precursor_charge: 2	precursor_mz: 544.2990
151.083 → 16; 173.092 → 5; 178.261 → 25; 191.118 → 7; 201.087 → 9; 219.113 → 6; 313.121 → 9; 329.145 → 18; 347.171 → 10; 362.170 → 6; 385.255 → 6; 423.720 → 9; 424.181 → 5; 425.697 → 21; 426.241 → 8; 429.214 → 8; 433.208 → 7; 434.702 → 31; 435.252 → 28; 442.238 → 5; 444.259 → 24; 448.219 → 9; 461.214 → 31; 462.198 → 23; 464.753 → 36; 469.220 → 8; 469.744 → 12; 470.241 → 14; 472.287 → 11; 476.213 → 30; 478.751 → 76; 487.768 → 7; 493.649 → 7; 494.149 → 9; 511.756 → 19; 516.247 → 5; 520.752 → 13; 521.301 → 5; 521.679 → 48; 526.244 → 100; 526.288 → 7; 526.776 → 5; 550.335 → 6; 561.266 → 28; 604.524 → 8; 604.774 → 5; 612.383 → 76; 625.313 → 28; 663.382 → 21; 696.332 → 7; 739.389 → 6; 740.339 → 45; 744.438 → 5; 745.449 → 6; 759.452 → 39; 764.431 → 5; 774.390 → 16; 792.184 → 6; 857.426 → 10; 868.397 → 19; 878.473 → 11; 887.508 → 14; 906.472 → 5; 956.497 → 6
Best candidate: AEQFPRQVL
Reliability: near certain, 99%
Mods: none; Calculated monoisotopic mass: 1086.5822 Da; Error: +1.2 ppm; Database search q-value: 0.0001; Residues whose order the peaks leave open: A1-E2, P5-Q7
Assigned peaks: 173.092 -> a2; 201.087 -> b2; 329.145 -> b3; 429.214 -> b7 2+; 444.259 -> y7 2+; 448.219 -> a4; 469.744 -> b8-H2O 2+; 470.241 -> b8-NH3 2+; 476.213 -> b4; 478.751 -> b8 2+; 612.383 -> y5; 759.452 -> y6; 857.426 -> b7; 887.508 -> y7; 956.497 -> b8
Likely co-fragmented peptide: FAQDVGRM[Oxidation]F (2+), giving 219.113 -> b2; 313.121 -> y2; 347.171 -> b3; 462.198 -> b4; 469.220 -> y3; 526.244 -> y4; 561.266 -> b5; 625.313 -> y5; 740.339 -> y6; 774.390 -> b7; 868.397 -> y7

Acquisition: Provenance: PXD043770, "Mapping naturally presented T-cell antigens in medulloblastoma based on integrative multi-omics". Material from Homo sapiens was analysed. The sample: material: brain tumor tissue; clinical group: medulloblastoma; extract: HLA class I immunoprecipitation (W6/32). Protease digestion: not performed. Instrument = Orbitrap Fusion Lumos; fragmentation = CID.